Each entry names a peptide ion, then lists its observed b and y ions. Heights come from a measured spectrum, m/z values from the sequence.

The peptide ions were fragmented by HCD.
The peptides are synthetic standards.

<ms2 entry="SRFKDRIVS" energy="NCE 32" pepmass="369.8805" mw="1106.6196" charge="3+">
<mz_array>106.050 244.140 317.669 391.209 395.720 452.262 474.303 501.796 589.330 634.331</mz_array>
<intensity_array>29 27 5 12 100 17 8 4 16 13</intensity_array>
<annotation>"y1" "b2" "b5²⁺" "b3" "b6²⁺" "b7²⁺" "y4" "b8²⁺" "y5" "b5"</annotation>
</ms2>

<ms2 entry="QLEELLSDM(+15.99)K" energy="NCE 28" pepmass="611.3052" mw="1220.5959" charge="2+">
<mz_array>147.113 242.150 294.148 305.149 361.691 371.193 409.175 490.734 496.207 500.235 547.276 609.291 613.319 722.375 726.403 851.418 928.462 980.461 1075.498 1093.545</mz_array>
<intensity_array>6 24 45 1 1 10 17 3 100 5 1 84 5 42 3 32 1 54 1 6</intensity_array>
<annotation>"y1" "b2" "y2" "y5²⁺" "y6²⁺" "b3" "y3" "y8²⁺" "y4" "b4" "y9²⁺" "y5" "b5" "y6" "b6" "y7" "b8" "y8" "b9" "y9"</annotation>
</ms2>

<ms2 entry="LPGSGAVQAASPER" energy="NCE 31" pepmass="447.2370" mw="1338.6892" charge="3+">
<mz_array>175.119 201.111 211.144 244.627 304.162 401.214 412.219 483.256 488.246 559.283 582.325 630.321 710.383 758.379 781.420</mz_array>
<intensity_array>45 11 4 7 4 52 4 52 66 77 16 100 11 29 7</intensity_array>
<annotation>"y1" "y3²⁺" "b2" "y4²⁺" "y2" "y3" "b5" "b6" "y4" "y5" "b7" "y6" "b8" "y7" "b9"</annotation>
</ms2>

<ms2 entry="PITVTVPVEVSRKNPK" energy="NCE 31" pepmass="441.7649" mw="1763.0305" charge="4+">
<mz_array>147.113 211.144 244.166 312.192 358.208 385.228 411.260 414.756 479.277 486.303 507.631 512.308 528.812 577.338 626.872 729.437 828.505 957.548 1056.616</mz_array>
<intensity_array>46 14 16 15 2 54 9 4 25 1 7 17 23 100 2 4 3 7 2</intensity_array>
<annotation>"y1" "b2" "y2" "b3" "y3" "y10³⁺" "b4" "y7²⁺" "y8²⁺" "y4" "b14³⁺" "b5" "y9²⁺" "y10²⁺" "y11²⁺" "y6" "y7" "y8" "y9"</annotation>
</ms2>